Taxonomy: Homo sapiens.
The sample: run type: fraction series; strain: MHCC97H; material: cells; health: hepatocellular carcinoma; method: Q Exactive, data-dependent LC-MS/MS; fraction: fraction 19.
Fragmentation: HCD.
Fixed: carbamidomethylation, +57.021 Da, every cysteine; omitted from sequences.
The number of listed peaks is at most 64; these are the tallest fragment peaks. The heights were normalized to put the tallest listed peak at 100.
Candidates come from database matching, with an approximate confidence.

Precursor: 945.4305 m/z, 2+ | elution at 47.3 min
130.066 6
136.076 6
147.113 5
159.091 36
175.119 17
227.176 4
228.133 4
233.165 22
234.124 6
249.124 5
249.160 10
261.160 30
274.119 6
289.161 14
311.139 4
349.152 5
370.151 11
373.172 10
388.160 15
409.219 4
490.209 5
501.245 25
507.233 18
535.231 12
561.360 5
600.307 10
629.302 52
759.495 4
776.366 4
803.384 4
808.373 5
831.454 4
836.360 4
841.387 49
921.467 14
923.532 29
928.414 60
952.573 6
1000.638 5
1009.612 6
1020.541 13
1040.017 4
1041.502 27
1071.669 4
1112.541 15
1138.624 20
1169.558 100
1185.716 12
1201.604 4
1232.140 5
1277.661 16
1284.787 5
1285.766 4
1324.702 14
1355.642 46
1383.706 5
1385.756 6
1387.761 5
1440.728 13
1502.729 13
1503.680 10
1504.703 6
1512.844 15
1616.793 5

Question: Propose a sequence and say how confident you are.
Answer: WSNFWGALSPDGYYAR
Reliability: 0.99

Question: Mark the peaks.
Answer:
| m/z | ion |
|---|---|
| 136.076 | Imm-Y |
| 159.091 | Imm-W |
| 175.119 | y1 |
| 274.119 | b2 |
| 349.152 | int. SNF |
| 370.151 | b3-H2O |
| 388.160 | b3 |
| 409.219 | y3 |
| 507.233 | a4 |
| 535.231 | b4 |
| 629.302 | y5 |
| 841.387 | y7 |
| 928.414 | y8 |
| 1041.502 | y9 |
| 1112.541 | y10 |
| 1169.558 | y11 |
| 1355.642 | y12 |
| 1502.729 | y13 |

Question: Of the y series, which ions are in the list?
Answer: y1, y3, y5, y7, y8, y9, y10, y11, y12 and y13.

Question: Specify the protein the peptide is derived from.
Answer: Procollagen-lysine,2-oxoglutarate 5-dioxygenase 2 (PLOD2, O00469), residues 425 to 440.

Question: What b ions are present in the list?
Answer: b2, b3 and b4.